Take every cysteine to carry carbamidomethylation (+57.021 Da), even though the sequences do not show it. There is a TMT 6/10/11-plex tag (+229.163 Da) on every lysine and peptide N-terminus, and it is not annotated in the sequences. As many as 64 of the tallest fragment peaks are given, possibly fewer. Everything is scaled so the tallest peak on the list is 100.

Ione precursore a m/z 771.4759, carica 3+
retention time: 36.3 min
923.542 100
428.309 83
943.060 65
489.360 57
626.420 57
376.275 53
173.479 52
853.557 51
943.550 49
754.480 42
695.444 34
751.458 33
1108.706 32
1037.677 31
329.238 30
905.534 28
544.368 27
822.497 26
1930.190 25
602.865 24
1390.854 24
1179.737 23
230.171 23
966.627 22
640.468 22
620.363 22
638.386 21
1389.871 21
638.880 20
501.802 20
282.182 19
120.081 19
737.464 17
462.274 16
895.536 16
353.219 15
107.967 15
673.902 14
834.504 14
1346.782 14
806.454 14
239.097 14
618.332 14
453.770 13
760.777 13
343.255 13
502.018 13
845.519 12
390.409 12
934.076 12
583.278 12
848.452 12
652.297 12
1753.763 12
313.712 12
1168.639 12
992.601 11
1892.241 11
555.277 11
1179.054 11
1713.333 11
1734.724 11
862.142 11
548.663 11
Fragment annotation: 376.28 y1 +K | 489.36 y2 +L | 626.42 y3 +H | 313.71 y3^2 | 754.48 y4 +Q | 853.56 y5 +V | 966.63 y6 +L | 1037.68 y7 +A | 1108.71 y8 +A | 1179.74 y9 +A | 1389.87 y11 +PL | 695.44 y11^2 | 943.06 y16^2 | 992.60 y17^2 +V | 329.24 b1 +V | 428.31 b2 +V | 751.46 b5 +PPE | 822.50 b6 +A | 923.54 b7 +T | 1346.78 b12 | 737.46 y4-17 | 905.53 b7-18 | 282.18 int. PLA | 353.22 int. PLAA | 230.17 intact tag
Proposed peptides:
1. VVPPEATPLAAALVQHLK, 99%
Mods: only the fixed ones
Chemical formula: C102[13C]8H184N24[15N]2O27
Monoisotopic mass: 2311.4033 Da
Explained intensity: 57%
Backbone bonds with an ion: 14 of 17
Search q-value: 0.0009
Order not shown by the fragments: P3-E5, P8-L9

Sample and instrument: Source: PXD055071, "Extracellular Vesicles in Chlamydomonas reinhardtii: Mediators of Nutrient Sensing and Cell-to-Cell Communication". Taxon: Chlamydomonas reinhardtii. Cells grown in TAP or nitrogen-free TAP under continuous light at 25 °C; extracellular vesicles isolated from culture medium and proteins analysed by LC-MS/MS on an Orbitrap Fusion. The peptides result from digestion with trypsin. Acquisition details: instrument Orbitrap Fusion, fragmentation HCD.